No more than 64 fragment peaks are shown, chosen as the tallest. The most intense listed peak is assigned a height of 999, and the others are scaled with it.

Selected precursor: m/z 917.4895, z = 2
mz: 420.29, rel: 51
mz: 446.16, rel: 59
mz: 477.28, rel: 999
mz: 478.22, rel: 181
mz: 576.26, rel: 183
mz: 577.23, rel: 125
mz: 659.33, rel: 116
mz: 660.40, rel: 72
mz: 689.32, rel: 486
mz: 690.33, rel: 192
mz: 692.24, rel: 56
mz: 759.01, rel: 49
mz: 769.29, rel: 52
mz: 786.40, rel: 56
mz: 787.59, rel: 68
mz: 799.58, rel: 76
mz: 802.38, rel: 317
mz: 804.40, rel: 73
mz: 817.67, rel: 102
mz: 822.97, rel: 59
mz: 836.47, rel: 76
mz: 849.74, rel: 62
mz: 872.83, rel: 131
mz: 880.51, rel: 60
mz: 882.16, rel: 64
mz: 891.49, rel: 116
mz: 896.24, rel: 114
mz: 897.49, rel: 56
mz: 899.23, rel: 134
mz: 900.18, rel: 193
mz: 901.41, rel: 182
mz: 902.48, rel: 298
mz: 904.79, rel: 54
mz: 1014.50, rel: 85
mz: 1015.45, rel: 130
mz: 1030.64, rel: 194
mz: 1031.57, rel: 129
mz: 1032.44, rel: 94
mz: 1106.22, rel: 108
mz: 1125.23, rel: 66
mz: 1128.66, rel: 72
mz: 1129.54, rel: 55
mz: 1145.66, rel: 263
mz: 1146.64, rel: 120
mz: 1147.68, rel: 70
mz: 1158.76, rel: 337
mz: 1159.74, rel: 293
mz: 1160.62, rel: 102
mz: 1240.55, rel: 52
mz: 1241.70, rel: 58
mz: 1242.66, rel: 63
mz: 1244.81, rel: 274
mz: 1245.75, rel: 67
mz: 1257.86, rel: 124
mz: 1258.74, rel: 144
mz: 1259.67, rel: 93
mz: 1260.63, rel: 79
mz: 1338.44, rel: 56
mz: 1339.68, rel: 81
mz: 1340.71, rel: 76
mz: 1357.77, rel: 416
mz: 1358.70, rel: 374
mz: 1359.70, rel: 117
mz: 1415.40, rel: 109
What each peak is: 420.29 -> y4, 477.28 -> y5, 576.26 -> y6, 689.32 -> y7, 802.38 -> y8, 1030.64 -> y10, 1158.76 -> y11, 1257.86 -> y12, 817.67 -> y15^2, 804.40 -> b7, 1145.66 -> b10, 1258.74 -> b11, 1357.77 -> b12, 659.33 -> b6-17, 786.40 -> b7-18, 787.59 -> b7-17, 1014.50 -> b9-18, 1015.45 -> b9-17, 1128.66 -> b10-17, 1241.70 -> b11-17, 1339.68 -> b12-18, 478.22 -> y5 M+1, 690.33 -> y7 M+1, 1031.57 -> y10 M+1, 1129.54 -> b10-17 M+1, 1146.64 -> b10 M+1, 1159.74 -> y11 M+1, 1259.67 -> b11 M+1, 1358.70 -> b12 M+1
Likeliest peptide: LSFNDVQEVILVGGSTR - confident, 99%
Modifications: none
Chemical formula: C80H132N22O27
Monoisotopic mass: 1832.9632 Da
Precursor mass error: +0.7 ppm
Explained intensity: 63%
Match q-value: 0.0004
Protein: Uncharacterized protein (KP509_36G024300, A0A8T2QBC0)
Position in protein: 403-419
Species: Ceratopteris richardii
Precursor neutral mass: 1832.964 Da

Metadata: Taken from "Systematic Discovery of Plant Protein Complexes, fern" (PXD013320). Source organism: Ceratopteris richardii. Recorded for this sample: run type: fraction series; material: frond extract; extract: native extract, size exclusion chromatography. Protease: trypsin. The measurements were made on Orbitrap Fusion. Expect fragment mass errors of up to 0.5 m/z.